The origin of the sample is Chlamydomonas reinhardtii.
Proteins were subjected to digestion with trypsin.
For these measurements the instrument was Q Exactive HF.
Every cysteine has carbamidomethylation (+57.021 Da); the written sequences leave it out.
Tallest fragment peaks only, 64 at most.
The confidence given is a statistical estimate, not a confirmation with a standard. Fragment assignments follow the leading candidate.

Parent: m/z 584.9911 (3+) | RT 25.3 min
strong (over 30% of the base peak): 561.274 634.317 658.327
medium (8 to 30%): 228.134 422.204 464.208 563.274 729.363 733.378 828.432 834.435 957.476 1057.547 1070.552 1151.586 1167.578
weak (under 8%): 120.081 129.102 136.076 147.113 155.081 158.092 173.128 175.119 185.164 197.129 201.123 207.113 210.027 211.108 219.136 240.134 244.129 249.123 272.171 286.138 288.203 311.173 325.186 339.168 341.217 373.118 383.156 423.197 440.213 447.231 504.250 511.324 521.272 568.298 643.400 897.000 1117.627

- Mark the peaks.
  175.119,y(1)
447.231,y(5)
504.250,y(6)
561.274,y(7)
658.327,y(8)
729.363,y(9)
828.432,y(10)
957.476,y(11)
1070.552,y(12)
228.134,b(2)
341.217,b(3)
158.092,y(1)-NH3
211.108,b(2)-NH3
155.081,internal-PG
244.129,internal-DK
325.186,internal-VAPG

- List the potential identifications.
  {"VQIVDKLEVAPGGGAGSR": "high"}

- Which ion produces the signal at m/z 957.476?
  What appears at m/z 957.476 is y(11), namely the last 11 residues (EVAPGGGAGSR), charge 1+.

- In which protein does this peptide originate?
  SET domain-containing protein (CHLRE_13g581900v5, A0A2K3D0F0), residues 647 to 664.

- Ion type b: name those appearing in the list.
  b2 and b3.

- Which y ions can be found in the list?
  y1, y5, y6, y7, y8, y9, y10, y11 and y12.